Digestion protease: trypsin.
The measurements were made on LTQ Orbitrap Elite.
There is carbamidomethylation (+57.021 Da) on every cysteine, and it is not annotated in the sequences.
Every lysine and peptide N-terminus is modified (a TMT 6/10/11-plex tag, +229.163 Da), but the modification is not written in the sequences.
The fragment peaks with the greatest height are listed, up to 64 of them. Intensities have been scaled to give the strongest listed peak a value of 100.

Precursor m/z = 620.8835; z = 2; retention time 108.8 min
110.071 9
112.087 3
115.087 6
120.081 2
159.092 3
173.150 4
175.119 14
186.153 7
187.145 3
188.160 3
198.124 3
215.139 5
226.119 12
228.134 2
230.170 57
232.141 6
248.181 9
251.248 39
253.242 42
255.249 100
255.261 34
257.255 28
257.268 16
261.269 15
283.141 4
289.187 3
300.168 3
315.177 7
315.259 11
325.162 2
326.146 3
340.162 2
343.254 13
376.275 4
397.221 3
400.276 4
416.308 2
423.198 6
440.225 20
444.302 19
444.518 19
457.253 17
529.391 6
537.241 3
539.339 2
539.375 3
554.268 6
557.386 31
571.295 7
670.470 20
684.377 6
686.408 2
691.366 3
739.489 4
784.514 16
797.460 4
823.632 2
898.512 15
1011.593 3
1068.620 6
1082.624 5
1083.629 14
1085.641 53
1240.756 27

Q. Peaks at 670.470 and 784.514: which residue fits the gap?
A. That is a gap of 114.044, so it matches asparagine (N) (residue mass 114.043).

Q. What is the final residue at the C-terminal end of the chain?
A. Arginine [R].

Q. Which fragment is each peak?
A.
112.087  imm. R-17
175.119  y1
230.170  intact tag
232.141  y2
283.141  internal PQG
315.259  a1
340.162  internal NPQ
343.254  b1
416.308  a2
440.225  y4-17
444.302  b2
457.253  y4
529.391  a3
539.375  b3-18
554.268  y5-17
557.386  b3
571.295  y5
670.470  b4
684.377  y6
784.514  b5
797.460  y7
898.512  y8
1240.756  p

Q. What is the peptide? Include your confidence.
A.
#1 LTLLNPQGR, 99%

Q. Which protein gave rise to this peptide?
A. ATP-citrate synthase (A0A3Q2CBX8), residues 266 to 274; number of other genes with the same peptide: 1.

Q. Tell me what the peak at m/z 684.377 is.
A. Ion: y6. m/z: 684.377. Corresponds to the last 6 residues (LNPQGR), charge 1+.

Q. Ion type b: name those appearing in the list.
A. b1, b2, b3, b4 and b5.

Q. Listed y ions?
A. y1, y2, y4, y5, y6, y7 and y8.